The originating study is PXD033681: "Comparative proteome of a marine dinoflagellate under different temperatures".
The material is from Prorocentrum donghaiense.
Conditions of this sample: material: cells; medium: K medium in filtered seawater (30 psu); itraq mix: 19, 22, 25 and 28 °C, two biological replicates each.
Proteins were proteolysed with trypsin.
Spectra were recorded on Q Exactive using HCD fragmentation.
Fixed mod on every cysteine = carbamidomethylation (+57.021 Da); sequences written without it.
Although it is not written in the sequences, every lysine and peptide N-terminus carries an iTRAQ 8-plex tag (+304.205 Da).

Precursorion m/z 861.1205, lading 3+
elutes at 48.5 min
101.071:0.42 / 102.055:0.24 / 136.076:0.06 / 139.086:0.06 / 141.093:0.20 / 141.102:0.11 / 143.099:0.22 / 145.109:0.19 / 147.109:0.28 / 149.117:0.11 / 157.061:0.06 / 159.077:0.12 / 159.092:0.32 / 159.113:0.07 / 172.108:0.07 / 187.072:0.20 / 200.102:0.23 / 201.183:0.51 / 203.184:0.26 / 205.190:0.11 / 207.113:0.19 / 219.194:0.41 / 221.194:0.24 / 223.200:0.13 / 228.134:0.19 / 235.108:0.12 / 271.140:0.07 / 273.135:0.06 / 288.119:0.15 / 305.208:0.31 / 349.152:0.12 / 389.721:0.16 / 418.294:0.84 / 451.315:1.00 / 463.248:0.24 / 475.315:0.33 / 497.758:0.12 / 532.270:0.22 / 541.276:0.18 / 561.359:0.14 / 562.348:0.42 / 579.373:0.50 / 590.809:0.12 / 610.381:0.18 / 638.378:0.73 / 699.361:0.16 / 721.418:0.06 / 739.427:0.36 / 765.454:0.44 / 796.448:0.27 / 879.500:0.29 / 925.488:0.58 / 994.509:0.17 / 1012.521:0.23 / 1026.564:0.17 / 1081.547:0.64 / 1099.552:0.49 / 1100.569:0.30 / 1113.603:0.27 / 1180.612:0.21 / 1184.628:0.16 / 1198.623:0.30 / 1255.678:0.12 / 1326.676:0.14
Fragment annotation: [(451.315, "y1 +K"), (579.373, "y2 +Q"), (765.454, "y3 +W"), (879.500, "y4 +N"), (1026.564, "y5 +F"), (1113.603, "y6 +S"), (1184.628, "y7 +A"), (1255.678, "y8 +A"), (418.294, "b1 +L"), (475.315, "b2 +G"), (638.378, "b3 +Y"), (739.427, "b4 +T"), (796.448, "b5 +G"), (925.488, "b6 +E"), (1012.521, "b7 +S"), (1099.552, "b8 +S"), (1198.623, "b9 +V"), (1326.676, "b10 +Q"), (561.359, "y2-18"), (562.348, "y2-17"), (721.418, "b4-18"), (994.509, "b7-18"), (1081.547, "b8-18"), (1180.612, "b9-18"), (610.381, "a3"), (159.077, "int(TG)"), (172.108, "int(QA-28)"), (187.072, "int(GE)"), (200.102, "int(QA)"), (207.113, "int(SF-28)"), (228.134, "int(VQ)"), (235.108, "int(SF)"), (271.140, "int(QAA)"), (288.119, "int(TGE)"), (349.152, "int(SFN)"), (101.071, "imm(Q)"), (102.055, "imm(E)"), (136.076, "imm(Y)"), (159.092, "imm(W)")]
Peptide: LGYTGESSVQAASFNWQK (99%)
Modified residues: only the fixed ones
Backbone bonds with an ion: 17 of 17